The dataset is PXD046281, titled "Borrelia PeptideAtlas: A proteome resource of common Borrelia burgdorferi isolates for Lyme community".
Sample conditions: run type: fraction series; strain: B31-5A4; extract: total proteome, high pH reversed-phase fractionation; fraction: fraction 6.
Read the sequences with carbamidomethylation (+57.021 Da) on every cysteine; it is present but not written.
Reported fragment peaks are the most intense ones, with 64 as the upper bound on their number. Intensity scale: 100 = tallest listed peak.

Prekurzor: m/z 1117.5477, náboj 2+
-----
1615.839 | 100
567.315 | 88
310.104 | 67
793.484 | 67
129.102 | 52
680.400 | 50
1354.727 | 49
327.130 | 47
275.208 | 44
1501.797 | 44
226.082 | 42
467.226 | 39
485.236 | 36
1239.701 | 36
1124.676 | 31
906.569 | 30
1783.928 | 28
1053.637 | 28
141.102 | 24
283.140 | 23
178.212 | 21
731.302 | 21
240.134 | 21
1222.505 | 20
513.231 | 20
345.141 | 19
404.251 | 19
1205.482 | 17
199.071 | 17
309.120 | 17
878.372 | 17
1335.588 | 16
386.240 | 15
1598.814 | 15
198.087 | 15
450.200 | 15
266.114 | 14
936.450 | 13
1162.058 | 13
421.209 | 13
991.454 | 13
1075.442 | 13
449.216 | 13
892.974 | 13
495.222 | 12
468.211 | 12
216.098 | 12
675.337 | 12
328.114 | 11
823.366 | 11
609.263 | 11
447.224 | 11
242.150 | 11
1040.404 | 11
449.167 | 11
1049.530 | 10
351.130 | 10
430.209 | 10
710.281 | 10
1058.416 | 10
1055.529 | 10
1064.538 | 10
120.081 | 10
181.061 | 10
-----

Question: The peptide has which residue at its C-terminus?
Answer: K, that is, lysine.

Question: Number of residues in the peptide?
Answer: Residues: 18.

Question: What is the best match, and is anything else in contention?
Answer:
- (ac)-ENM(ox)SVNFDDAFILIYEKK - 0.90

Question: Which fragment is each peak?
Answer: 275.208 -> y2, 404.251 -> y3, 567.315 -> y4, 680.400 -> y5, 793.484 -> y6, 906.569 -> y7, 1053.637 -> y8, 1124.676 -> y9, 1239.701 -> y10, 1354.727 -> y11, 1501.797 -> y12, 1615.839 -> y13, 129.102 -> y1-H2O, 386.240 -> y3-H2O, 1598.814 -> y13-NH3, 1783.928 -> y15-H2O, 421.209 -> int YEK, 447.224 -> int DAFI, 449.167 -> int FDDA, 120.081 -> imm. F

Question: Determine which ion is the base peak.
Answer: The signal at m/z 1615.839 is annotated y13: the last 13 residues (NFDDAFILIYEKK), charge 1+.